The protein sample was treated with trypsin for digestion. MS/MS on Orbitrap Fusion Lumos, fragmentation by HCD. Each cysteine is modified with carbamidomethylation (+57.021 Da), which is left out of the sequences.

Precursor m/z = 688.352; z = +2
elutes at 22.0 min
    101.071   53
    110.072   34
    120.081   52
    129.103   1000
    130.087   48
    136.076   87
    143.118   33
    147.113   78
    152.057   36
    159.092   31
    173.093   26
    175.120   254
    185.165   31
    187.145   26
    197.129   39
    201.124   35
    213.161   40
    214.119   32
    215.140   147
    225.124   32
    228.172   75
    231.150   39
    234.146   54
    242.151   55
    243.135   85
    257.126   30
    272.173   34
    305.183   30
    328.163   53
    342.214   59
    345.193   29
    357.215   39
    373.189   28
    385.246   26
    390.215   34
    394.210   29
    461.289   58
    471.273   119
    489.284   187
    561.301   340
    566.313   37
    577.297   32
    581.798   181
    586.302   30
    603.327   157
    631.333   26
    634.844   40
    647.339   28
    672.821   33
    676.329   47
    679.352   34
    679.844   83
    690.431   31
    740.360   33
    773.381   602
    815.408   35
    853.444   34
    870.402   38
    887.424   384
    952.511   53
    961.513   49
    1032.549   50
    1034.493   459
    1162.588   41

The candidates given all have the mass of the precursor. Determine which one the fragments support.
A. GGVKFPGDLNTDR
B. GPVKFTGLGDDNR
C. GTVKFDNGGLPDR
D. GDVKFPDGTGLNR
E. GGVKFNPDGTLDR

Pick E, GGVKFNPDGTLDR. Matching the b and y ions to the spectrum gives 9 for A, 1 for B, 1 for C, 1 for D and 14 for E.

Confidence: 0.99
Peak assignments: imm(F) = 120.081 | y1+ = 175.120 | int(TL-CO) = 187.145 | int(TL-H2O) = 197.129 | b3+ = 214.119 | int(TL) = 215.140 | int(VK) = 228.172 | b4+ = 342.214 | int(KFN) = 390.215 | a5+ = 461.289 | b5-H2O+ = 471.273 | b5+ = 489.284 | y5+ = 561.301 | y10++ = 581.798 | b6-NH3+ = 586.302 | b6+ = 603.327 | y11++ = 631.333 | y6+ = 676.329 | prec-H2O++ = 679.352 | prec-NH3++ = 679.844 | y7+ = 773.381 | b8+ = 815.408 | y8-NH3+ = 870.402 | y8+ = 887.424 | y9+ = 1034.493 | y10+ = 1162.588
Another precursor seems to contribute: EIVAWKENVASK (2+), giving y1+ = 147.113 | y2+ = 234.146 | b2+ = 243.135 | y3+ = 305.183 | y6+ = 647.339 | y8+ = 961.513 | y9+ = 1032.549